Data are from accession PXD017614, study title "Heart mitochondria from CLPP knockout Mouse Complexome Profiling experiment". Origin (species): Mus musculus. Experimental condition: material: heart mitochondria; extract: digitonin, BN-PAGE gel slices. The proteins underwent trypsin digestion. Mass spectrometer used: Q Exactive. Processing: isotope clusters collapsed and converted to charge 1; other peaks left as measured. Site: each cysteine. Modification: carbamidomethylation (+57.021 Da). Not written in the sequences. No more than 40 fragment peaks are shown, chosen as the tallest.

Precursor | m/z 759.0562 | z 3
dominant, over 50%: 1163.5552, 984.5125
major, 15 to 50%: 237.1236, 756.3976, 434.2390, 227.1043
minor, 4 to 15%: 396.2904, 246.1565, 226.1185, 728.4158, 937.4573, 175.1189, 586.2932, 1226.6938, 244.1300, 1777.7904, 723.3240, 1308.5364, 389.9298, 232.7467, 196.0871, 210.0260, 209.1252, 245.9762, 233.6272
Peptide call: REATQAVLDKPETLSSDASTR (prob. 90%)
Modified residues: none; Chemical formula: C93H159N29O37; Theoretical neutral mass: 2274.1452 Da; Mass error: +0.7 ppm; Backbone bonds with an ion: 8 of 20; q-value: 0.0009; From protein: Very long-chain specific acyl-CoA dehydrogenase, mitochondrial (Acadvl, P50544); Position in protein: 43-63; Organism: Mus musculus; Residues whose order the peaks leave open: R1-Q5, A6-V7, L8-D9, P11-E12, T13-L14, S15-D17, A18-T20
Assigned peaks:
mz,ion
175.12,y1
434.24,y4
723.32,y7
937.46,y9
1163.56,y11
586.29,b5
756.40,b7
984.51,b9
227.10,internal PE
244.13,internal DK